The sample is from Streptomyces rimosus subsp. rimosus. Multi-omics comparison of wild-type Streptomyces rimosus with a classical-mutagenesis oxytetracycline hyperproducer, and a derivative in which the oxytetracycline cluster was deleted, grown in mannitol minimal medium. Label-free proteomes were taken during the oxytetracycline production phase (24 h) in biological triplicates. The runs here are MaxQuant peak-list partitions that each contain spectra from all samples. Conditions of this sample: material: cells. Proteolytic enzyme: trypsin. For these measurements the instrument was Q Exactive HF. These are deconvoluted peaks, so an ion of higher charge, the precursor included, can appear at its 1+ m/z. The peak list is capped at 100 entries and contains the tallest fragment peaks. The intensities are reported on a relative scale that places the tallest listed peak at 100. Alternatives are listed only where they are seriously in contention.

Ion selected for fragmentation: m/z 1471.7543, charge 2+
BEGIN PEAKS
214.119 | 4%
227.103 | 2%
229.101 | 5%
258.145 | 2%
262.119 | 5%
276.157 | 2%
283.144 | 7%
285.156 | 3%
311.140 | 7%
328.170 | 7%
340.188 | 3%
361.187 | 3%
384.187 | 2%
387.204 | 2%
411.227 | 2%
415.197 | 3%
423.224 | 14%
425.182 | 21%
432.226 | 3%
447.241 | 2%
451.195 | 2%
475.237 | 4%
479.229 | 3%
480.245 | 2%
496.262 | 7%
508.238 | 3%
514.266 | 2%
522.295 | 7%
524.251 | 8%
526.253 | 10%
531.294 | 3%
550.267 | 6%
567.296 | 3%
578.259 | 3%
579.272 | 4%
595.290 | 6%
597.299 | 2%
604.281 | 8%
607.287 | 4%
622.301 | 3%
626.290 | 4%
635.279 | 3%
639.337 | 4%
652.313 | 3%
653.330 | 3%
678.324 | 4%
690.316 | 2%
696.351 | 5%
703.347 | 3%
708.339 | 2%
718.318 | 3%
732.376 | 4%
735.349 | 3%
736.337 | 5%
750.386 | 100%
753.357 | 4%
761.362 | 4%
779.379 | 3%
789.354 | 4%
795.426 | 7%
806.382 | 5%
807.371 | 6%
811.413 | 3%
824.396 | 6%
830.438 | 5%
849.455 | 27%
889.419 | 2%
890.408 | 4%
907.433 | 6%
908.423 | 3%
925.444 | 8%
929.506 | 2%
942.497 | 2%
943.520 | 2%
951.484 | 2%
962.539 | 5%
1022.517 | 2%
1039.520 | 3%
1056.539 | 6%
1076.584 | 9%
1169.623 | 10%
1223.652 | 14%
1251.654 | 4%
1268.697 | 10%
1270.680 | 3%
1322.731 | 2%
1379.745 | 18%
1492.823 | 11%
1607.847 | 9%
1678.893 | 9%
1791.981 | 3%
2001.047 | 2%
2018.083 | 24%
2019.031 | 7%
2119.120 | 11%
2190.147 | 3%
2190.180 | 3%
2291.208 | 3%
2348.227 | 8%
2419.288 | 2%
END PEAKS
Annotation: int NV at 214.119; int PE at 227.103; int PM at 229.101; y2-18 at 258.145; int FN at 262.119; y2 at 276.157; a2 at 283.144; int NVA at 285.156; b2 at 311.140; int VPM at 328.170; int PEL at 340.188; int FNV at 361.187; int PELA at 411.227; y3 at 423.224; b3 at 425.182; int FNVA at 432.226; int PMVF at 475.237; y4 at 522.295; b4 at 524.251; int PELAD at 526.253; a5 at 567.296; b5-17 at 578.259; b5 at 595.290; int PMVFE at 604.281; b6-17 at 635.279; int PELADI at 639.337; b6 at 652.313; y5 at 653.330; y6-18 at 732.376; b7-18 at 735.349; b7-17 at 736.337; y6 at 750.386; b7 at 753.357; y14-18(2+) at 795.426; b8-18 at 806.382; b8-17 at 807.371; b8 at 824.396; y7 at 849.455; b9-18 at 907.433; b9-17 at 908.423; b9 at 925.444; y8 at 962.539; y9 at 1076.584; y10 at 1223.652; y11 at 1322.731; y12 at 1379.745; y13 at 1492.823; y14 at 1607.847; y15 at 1678.893; y16 at 1791.981; y18-17 at 2001.047; y18 at 2018.083; y19 at 2119.120; y20 at 2190.147; y21 at 2291.208; y22 at 2348.227; y23 at 2419.288
Peptide: YFNVAGTATPELADIGVFNIVPMVFEK
Estimated probability: 99%
PTMs: none
Chemical formula: C138H208N30O39S
Mass error: +0.2 ppm
Matched intensity: 76%
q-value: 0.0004
Protein: UDP-glucose 4-epimerase (galE3, A0ABY3Z6Q0)
Residues: 168-194
Precursor neutral mass: 2941.494 Da
Order taken from the database: Y1-F2, P10-E11, E26-K27